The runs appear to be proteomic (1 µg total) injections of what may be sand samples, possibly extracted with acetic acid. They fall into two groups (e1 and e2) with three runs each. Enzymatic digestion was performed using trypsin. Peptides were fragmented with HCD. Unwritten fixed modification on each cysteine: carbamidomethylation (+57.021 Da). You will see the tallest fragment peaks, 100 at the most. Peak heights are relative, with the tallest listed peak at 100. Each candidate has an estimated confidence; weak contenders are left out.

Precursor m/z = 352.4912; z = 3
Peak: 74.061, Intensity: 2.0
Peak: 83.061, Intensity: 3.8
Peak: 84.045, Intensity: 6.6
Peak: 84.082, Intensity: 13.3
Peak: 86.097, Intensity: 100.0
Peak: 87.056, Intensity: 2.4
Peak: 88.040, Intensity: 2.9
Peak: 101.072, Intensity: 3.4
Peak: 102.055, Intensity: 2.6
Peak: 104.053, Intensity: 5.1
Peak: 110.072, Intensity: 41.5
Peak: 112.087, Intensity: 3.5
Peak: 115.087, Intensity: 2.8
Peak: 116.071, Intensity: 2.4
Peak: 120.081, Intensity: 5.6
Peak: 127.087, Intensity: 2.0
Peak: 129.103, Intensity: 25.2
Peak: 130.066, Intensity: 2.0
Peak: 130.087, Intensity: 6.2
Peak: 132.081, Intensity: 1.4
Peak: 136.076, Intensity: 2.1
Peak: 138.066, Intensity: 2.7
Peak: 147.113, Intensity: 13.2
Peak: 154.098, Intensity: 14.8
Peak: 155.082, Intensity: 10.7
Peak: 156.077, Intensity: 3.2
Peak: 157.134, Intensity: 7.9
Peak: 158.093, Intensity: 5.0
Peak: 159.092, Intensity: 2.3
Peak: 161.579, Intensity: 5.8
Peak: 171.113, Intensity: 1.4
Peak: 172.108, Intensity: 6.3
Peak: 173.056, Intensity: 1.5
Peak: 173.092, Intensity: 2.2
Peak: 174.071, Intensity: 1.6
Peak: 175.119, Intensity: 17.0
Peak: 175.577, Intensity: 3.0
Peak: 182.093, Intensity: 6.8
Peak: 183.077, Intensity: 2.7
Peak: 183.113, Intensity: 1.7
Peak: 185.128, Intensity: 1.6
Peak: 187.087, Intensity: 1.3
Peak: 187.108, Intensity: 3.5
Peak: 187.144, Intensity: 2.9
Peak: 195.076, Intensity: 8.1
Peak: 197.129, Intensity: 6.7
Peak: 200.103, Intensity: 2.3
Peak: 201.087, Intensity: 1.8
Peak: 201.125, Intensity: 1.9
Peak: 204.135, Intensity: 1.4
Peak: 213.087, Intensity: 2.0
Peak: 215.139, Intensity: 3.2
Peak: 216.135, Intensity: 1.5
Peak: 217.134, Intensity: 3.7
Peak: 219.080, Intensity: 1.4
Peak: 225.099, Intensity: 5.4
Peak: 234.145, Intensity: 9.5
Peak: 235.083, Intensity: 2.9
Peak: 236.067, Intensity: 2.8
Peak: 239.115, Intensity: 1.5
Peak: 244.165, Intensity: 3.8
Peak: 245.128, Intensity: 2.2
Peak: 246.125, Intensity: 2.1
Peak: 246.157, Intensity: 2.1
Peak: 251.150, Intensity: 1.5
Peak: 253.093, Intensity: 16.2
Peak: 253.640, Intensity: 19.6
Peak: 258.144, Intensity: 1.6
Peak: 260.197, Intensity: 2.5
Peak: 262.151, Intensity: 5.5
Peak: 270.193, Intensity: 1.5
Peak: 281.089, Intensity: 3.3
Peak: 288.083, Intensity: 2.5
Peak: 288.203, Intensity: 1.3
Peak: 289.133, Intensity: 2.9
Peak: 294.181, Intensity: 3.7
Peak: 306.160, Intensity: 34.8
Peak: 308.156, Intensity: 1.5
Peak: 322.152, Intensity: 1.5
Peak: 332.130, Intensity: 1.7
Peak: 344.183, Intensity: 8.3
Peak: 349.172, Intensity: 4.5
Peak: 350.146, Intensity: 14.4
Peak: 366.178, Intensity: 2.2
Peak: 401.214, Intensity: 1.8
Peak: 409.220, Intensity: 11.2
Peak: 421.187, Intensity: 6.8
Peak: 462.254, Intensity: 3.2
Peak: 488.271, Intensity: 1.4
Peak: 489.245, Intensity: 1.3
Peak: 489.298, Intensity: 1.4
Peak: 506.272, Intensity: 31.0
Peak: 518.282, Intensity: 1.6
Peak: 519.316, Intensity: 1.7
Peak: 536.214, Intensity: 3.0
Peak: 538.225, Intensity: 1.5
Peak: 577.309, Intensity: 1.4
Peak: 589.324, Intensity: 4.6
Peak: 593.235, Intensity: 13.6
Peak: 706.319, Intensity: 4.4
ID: PDHLGDDMR
Posterior probability: 99%
Theoretical neutral mass: 1054.4502 Da; Intensity explained: 47%; Cleavages seen: 7 of 8; Observed mass: 1054.452 Da; Residues the ladder does not order: P1-D2
Peak assignments: [(86.10, "immonium L/I"), (88.04, "immonium D"), (104.05, "immonium M"), (110.07, "immonium H"), (112.09, "immonium R-NH3"), (158.09, "y1-NH3"), (171.11, "internal LG"), (173.06, "internal GD"), (175.12, "y1"), (175.58, "b3++"), (195.08, "b2-H2O"), (213.09, "b2"), (225.10, "internal DH-CO"), (251.15, "internal HL"), (253.09, "internal DH"), (288.08, "internal GDD"), (289.13, "y2-NH3"), (306.16, "y2"), (322.15, "a3"), (350.15, "b3"), (366.18, "internal DHL"), (421.19, "y3"), (536.21, "y4"), (593.24, "y5"), (706.32, "y6")]